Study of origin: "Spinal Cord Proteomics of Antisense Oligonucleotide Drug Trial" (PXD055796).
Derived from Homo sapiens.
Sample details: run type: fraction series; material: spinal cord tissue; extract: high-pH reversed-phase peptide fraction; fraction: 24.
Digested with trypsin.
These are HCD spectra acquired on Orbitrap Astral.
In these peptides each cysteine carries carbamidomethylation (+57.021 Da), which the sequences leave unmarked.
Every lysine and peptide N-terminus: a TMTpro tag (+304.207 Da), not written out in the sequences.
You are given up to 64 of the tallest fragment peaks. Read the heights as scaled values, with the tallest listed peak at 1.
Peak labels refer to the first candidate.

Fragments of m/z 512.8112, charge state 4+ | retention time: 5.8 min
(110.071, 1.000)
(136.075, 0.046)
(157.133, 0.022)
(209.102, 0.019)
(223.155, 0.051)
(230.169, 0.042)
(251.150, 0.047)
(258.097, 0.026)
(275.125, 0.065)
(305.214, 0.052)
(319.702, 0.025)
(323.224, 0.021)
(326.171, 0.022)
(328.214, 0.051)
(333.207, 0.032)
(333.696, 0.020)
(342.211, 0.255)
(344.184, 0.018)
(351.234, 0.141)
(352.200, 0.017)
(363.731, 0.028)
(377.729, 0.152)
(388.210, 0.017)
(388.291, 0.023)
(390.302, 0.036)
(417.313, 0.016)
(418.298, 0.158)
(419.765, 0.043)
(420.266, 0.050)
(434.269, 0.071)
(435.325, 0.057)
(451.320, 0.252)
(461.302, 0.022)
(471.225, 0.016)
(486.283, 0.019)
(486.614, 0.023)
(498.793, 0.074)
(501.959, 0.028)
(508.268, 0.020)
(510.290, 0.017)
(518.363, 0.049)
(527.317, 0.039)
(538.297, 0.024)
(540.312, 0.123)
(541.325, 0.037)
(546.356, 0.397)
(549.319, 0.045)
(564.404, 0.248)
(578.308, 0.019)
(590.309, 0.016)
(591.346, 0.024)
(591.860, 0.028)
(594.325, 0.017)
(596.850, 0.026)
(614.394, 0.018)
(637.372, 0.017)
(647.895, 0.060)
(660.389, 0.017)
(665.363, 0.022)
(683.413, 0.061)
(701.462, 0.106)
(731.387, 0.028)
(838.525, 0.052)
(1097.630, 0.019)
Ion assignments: 451.320 y1; 564.404 y2; 701.462 y3; 351.234 y3^2; 838.525 y4; 419.765 y4^2; 591.346 y7^2; 647.895 y8^2; 418.298 b1; 546.356 b2; 683.413 b3; 342.211 b3^2; 377.729 b4^2; 434.269 b5^2; 498.793 b6^2; 1097.630 b7; 549.319 b7^2; 333.207 b3-H2O^2; 333.696 b3-NH3^2; 540.312 b7-H2O^2; 596.850 b8-H2O^2; 390.302 a1; 518.363 a2; 209.102 internal HA; 223.155 internal IH-CO; 251.150 internal IH; 275.125 internal HH; 326.171 internal LET-H2O; 344.184 internal LET; 352.200 internal TIH; 388.210 internal IHH; 110.071 imm. H; 305.214 tag ion
Likeliest peptide: IQHALETIHHLK
ID confidence: confident
Share of listed intensity explained: 82%
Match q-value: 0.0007
Taxon: Homo sapiens
Measured neutral mass: 2047.216 Da